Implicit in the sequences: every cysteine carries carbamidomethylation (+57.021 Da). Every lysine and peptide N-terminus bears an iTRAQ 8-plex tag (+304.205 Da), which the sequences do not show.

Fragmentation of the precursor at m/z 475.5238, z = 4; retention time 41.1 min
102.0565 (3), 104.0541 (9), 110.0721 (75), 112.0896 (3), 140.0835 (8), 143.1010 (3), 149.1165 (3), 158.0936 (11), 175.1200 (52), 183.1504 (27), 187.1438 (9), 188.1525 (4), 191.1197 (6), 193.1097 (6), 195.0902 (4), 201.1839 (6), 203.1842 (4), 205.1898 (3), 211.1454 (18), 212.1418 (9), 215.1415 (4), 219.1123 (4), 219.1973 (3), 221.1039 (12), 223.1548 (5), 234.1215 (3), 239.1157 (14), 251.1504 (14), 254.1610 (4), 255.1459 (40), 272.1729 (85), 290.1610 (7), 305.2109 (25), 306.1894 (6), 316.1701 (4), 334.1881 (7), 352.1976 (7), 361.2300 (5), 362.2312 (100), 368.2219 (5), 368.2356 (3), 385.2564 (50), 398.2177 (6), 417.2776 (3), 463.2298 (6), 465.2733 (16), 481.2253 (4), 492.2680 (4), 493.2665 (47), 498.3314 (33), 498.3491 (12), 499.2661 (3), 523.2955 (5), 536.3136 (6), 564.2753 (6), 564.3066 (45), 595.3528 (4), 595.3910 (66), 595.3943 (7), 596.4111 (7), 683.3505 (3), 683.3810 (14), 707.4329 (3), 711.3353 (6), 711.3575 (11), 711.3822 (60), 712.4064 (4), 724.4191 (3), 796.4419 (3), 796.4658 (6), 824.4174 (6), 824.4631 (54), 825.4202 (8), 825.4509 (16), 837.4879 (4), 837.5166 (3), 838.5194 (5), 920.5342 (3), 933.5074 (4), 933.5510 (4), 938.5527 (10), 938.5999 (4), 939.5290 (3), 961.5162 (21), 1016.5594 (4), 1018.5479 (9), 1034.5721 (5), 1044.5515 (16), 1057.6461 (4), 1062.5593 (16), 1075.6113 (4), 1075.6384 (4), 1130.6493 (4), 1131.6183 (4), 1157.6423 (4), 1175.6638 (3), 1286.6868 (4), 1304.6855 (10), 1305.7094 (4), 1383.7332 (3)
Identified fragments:
ion	m/z
y1	175.1200
y2	272.1729
y3	385.2564
y4	498.3314
y5	595.3910
y7	837.5166
y8	938.5527
y9	1075.6384
b1	362.2312
b2	493.2665
b3	564.3066
b4	711.3822
b5	824.4631
b6	961.5162
b7	1062.5593
b8	1175.6638
b9	1304.6855
y1-NH3	158.0936
y2-H2O	254.1610
y2-NH3	255.1459
y3-NH3	368.2356
b7-H2O	1044.5515
b8-H2O	1157.6423
b9-H2O	1286.6868
b10-H2O	1383.7332
a2	465.2733
a3	536.3136
a4	683.3810
a5	796.4658
a7	1034.5721
internal-PL-CO	183.1504
internal-PL	211.1454
internal-AF	219.1123
internal-LH-CO	223.1548
internal-LH	251.1504
internal-LHT-H2O	334.1881
internal-LHT	352.1976
internal-FLH	398.2177
internal-FLHT	499.2661
immonium M	104.0541
immonium H	110.0721
tag ion	305.2109
Candidate: GMAFLHTLEPLIPR (0.99)
Mods: only the fixed ones | Formula: C81[13C]7H143N22[15N]O21S | Theoretical neutral mass: 1898.0755 Da | Error: -4.9 ppm | Backbone bonds with an ion: 13 of 13 | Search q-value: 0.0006 | From protein: Scaffold protein ILK (ILK, A0ABI7Z7G9) | Protein positions: 272-285 | Order not shown by the fragments: none

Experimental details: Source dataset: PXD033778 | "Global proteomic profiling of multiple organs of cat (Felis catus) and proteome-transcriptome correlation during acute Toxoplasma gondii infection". Material from Felis catus was analysed. Sample conditions: time: 7 days post-infection. The peptides result from digestion with trypsin. Instrument: TripleTOF 5600.